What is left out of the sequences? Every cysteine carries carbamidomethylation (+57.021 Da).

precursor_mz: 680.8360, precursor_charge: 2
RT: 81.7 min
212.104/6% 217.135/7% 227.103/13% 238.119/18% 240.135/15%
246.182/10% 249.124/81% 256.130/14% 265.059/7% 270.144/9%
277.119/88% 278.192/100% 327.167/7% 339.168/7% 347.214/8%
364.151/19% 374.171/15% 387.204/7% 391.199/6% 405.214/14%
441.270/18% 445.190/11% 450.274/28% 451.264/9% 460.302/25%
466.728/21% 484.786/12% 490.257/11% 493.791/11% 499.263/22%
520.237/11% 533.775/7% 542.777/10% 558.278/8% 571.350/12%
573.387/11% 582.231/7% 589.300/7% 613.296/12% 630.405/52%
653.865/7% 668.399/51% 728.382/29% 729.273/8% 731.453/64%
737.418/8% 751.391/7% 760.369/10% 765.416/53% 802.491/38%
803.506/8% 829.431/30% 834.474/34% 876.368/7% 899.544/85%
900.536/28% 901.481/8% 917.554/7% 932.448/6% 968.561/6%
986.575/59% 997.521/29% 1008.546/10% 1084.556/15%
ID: FESPATGILS(+79.97)PR(+6.02) 0.99
Theoretical neutral mass: 1359.6531 Da | Precursor mass error: +3.2 ppm | Matched intensity: 66% | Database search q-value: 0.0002 | Organism: Homo sapiens | Neutral mass: 1359.657 Da
Fragment ions:
ion	m/z
y(2)	278.19
y(3)	445.19
y(4)	558.28
y(6)	728.38
y(7)	829.43
y(9)	997.52
y(9)++	499.26
y(10)	1084.56
y(10)++	542.78
b(2)	277.12
b(3)	364.15
y(3)-H3PO4	347.21
y(4)-H3PO4	460.30
y(5)-H3PO4	573.39
y(6)-H3PO4	630.41
y(7)-H3PO4	731.45
y(8)-H3PO4	802.49
y(9)-H3PO4	899.54
y(9)-H3PO4++	450.27
y(9)-H2O++	490.26
y(10)-H3PO4	986.58
y(10)-H3PO4++	493.79
y(10)-H2O++	533.78
a(2)	249.12
int. SPA-H2O	238.12
int. SPA	256.13
int. S(+79.97)P	265.06
int. PAT	270.14
int. PATG	327.17

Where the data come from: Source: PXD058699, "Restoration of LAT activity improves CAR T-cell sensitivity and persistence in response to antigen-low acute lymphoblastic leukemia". Organism: Homo sapiens. Protease: trypsin. Instrument: Q Exactive HF-X (fragmentation by HCD).